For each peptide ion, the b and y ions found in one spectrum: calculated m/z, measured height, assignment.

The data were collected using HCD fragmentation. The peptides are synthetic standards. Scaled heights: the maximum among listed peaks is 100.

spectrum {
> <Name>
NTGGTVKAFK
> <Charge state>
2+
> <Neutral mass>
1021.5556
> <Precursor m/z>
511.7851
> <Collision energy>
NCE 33
Peak m/z & intensity & Ion \\
147.113 & 78 & y1 \\
216.098 & 32 & b2 \\
273.119 & 9 & b3 \\
294.181 & 22 & y2 \\
347.218 & 3 & y6++ \\
365.218 & 23 & y3 \\
375.729 & 8 & y7++ \\
404.240 & 20 & y8++ \\
454.764 & 50 & y9++ \\
493.313 & 20 & y4 \\
693.429 & 10 & y6 \\
729.389 & 8 & b8 \\
750.451 & 46 & y7 \\
807.472 & 100 & y8 \\
876.457 & 9 & b9 \\
908.520 & 14 & y9 \\
}

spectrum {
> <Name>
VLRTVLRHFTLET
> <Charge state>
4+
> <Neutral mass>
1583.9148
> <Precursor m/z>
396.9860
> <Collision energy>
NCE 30
Peak m/z & intensity & Ion \\
120.066 & 78 & y1 \\
213.160 & 4 & b2 \\
285.192 & 2 & b5++ \\
369.261 & 3 & b3 \\
374.901 & 3 & b9+++ \\
408.584 & 28 & b10+++ \\
419.785 & 14 & b7++ \\
446.279 & 4 & b11+++ \\
488.314 & 87 & b8++ \\
561.848 & 39 & b9++ \\
569.377 & 3 & b5 \\
612.372 & 100 & b10++ \\
668.914 & 33 & b11++ \\
838.562 & 3 & b7 \\
}

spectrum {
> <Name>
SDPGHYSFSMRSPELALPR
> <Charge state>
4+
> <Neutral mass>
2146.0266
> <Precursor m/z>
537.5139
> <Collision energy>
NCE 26
Peak m/z & intensity & Ion \\
175.119 & 1 & y1 \\
193.132 & 1 & y3++ \\
203.066 & 17 & b2 \\
228.650 & 1 & y4++ \\
272.172 & 7 & y2 \\
285.192 & 1 & y5++ \\
372.651 & 1 & b7++ \\
385.256 & 5 & y3 \\
398.240 & 1 & y7++ \\
446.185 & 1 & b8++ \\
456.293 & 9 & y4 \\
494.199 & 1 & b5 \\
519.806 & 1 & y9++ \\
569.377 & 3 & y5 \\
585.327 & 2 & y10++ \\
597.638 & 11 & y15+++ \\
616.646 & 5 & y16+++ \\
628.843 & 10 & y11++ \\
648.996 & 100 & y17+++ \\
687.339 & 3 & y18+++ \\
702.377 & 4 & y12++ \\
744.295 & 1 & b7 \\
745.893 & 8 & y13++ \\
789.836 & 5 & b14++ \\
827.424 & 7 & y14++ \\
846.378 & 3 & b15++ \\
881.896 & 2 & b16++ \\
895.954 & 1 & y15++ \\
924.465 & 1 & y16++ \\
}

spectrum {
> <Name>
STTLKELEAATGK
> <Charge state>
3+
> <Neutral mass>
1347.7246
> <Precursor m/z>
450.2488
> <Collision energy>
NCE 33
Peak m/z & intensity & Ion \\
147.113 & 47 & y1 \\
188.613 & 3 & y4++ \\
189.087 & 60 & b2 \\
204.134 & 71 & y2 \\
224.132 & 4 & y5++ \\
290.135 & 5 & b3 \\
305.182 & 87 & y3 \\
330.682 & 2 & b6++ \\
345.195 & 1 & y7++ \\
376.219 & 66 & y4 \\
387.224 & 4 & b7++ \\
403.219 & 14 & b4 \\
447.256 & 100 & y5 \\
473.764 & 80 & y9++ \\
530.306 & 19 & y10++ \\
531.314 & 4 & b5 \\
576.299 & 47 & y6 \\
580.830 & 39 & y11++ \\
631.354 & 7 & y12++ \\
660.356 & 20 & b6 \\
689.383 & 35 & y7 \\
773.440 & 7 & b7 \\
818.425 & 52 & y8 \\
902.483 & 3 & b8 \\
946.520 & 30 & y9 \\
973.520 & 2 & b9 \\
1059.604 & 3 & y10 \\
}

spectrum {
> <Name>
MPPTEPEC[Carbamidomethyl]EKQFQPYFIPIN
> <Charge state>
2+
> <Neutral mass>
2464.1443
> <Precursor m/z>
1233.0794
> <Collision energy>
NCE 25
Peak m/z & intensity & Ion \\
133.061 & 2 & y1 \\
229.101 & 7 & b2 \\
246.145 & 5 & y2 \\
343.198 & 100 & y3 \\
427.201 & 4 & b4 \\
456.282 & 14 & y4 \\
556.244 & 21 & b5 \\
603.350 & 2 & y5 \\
782.339 & 2 & b7 \\
863.466 & 8 & y7 \\
1005.442 & 2 & b16++ \\
1071.412 & 2 & b9 \\
1602.693 & 3 & b13 \\
}

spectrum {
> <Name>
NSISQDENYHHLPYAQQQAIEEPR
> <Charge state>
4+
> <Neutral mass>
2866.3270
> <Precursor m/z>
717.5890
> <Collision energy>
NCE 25
Peak m/z & intensity & Ion \\
175.119 & 6 & y1 \\
202.082 & 31 & b2 \\
272.172 & 36 & y2 \\
315.166 & 30 & b3 \\
322.174 & 15 & y5++ \\
357.693 & 3 & y6++ \\
401.214 & 18 & y3 \\
402.198 & 5 & b4 \\
421.722 & 5 & y7++ \\
485.751 & 6 & y8++ \\
530.257 & 75 & y4 \\
549.781 & 2 & y9++ \\
590.601 & 3 & b15+++ \\
633.287 & 9 & b16+++ \\
643.341 & 85 & y5 \\
675.973 & 12 & b17+++ \\
714.378 & 100 & y6 \\
719.821 & 8 & b12++ \\
742.338 & 13 & b19+++ \\
822.719 & 3 & y20+++ \\
823.047 & 3 & b21+++ \\
842.437 & 35 & y7 \\
849.879 & 9 & b14++ \\
851.730 & 21 & y21+++ \\
885.398 & 24 & b15++ \\
889.425 & 16 & y22+++ \\
918.435 & 6 & y23+++ \\
949.427 & 38 & b16++ \\
970.495 & 17 & y8 \\
990.490 & 5 & y16++ \\
1013.456 & 28 & b17++ \\
1077.485 & 14 & b18++ \\
1113.004 & 14 & b19++ \\
1438.635 & 4 & b12 \\
}

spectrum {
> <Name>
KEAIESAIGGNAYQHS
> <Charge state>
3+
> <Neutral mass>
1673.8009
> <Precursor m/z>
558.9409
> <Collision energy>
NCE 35
Peak m/z & intensity & Ion \\
106.050 & 14 & y1 \\
186.087 & 2 & y3++ \\
243.109 & 55 & y2 \\
258.145 & 4 & b2 \\
267.619 & 2 & y4++ \\
286.158 & 3 & b5++ \\
303.138 & 2 & y5++ \\
329.182 & 7 & b3 \\
329.674 & 5 & b6++ \\
360.159 & 3 & y6++ \\
365.193 & 2 & b7++ \\
371.167 & 22 & y3 \\
442.266 & 11 & b4 \\
534.231 & 31 & y4 \\
571.309 & 15 & b5 \\
605.268 & 20 & y5 \\
658.341 & 36 & b6 \\
716.857 & 9 & b14++ \\
719.311 & 7 & y6 \\
729.378 & 100 & b7 \\
776.332 & 13 & y7 \\
833.354 & 57 & y8 \\
842.462 & 11 & b8 \\
946.438 & 5 & y9 \\
956.505 & 3 & b10 \\
1070.548 & 3 & b11 \\
}

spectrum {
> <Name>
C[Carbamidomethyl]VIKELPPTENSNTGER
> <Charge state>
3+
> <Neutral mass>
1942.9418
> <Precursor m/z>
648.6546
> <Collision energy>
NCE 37
Peak m/z & intensity & Ion \\
175.119 & 40 & y1 \\
181.095 & 11 & y3++ \\
260.106 & 100 & b2 \\
304.162 & 4 & y2 \\
361.183 & 21 & y3 \\
373.190 & 26 & b3 \\
420.736 & 14 & b7++ \\
462.231 & 25 & y4 \\
501.285 & 12 & b4 \\
552.749 & 14 & y10++ \\
576.274 & 33 & y5 \\
601.276 & 34 & y11++ \\
630.328 & 51 & b5 \\
663.306 & 58 & y6 \\
743.412 & 59 & b6 \\
777.349 & 88 & y7 \\
840.465 & 4 & b7 \\
906.391 & 53 & y8 \\
1007.439 & 42 & y9 \\
1104.492 & 58 & y10 \\
1201.544 & 12 & y11 \\
}

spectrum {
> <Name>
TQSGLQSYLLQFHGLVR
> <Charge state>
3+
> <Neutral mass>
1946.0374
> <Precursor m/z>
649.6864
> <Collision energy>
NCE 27
Peak m/z & intensity & Ion \\
175.119 & 5 & y1 \\
230.114 & 62 & b2 \\
274.187 & 2 & y2 \\
291.180 & 2 & y5++ \\
317.146 & 8 & b3 \\
364.714 & 2 & y6++ \\
374.167 & 2 & b4 \\
387.271 & 1 & y3 \\
428.743 & 2 & y7++ \\
444.293 & 11 & y4 \\
485.285 & 5 & y8++ \\
487.251 & 3 & b5 \\
541.827 & 4 & y9++ \\
581.352 & 9 & y5 \\
615.310 & 1 & b6 \\
623.359 & 8 & y10++ \\
666.875 & 21 & y11++ \\
702.342 & 1 & b7 \\
728.420 & 11 & y6 \\
730.904 & 19 & y12++ \\
752.383 & 1 & b13++ \\
787.446 & 6 & y13++ \\
815.957 & 22 & y14++ \\
856.479 & 12 & y7 \\
859.473 & 100 & y15++ \\
865.405 & 1 & b8 \\
923.502 & 1 & y16++ \\
969.563 & 8 & y8 \\
978.489 & 1 & b9 \\
1082.647 & 5 & y9 \\
1091.573 & 1 & b10 \\
1245.710 & 2 & y10 \\
1332.742 & 3 & y11 \\
1460.801 & 1 & y12 \\
}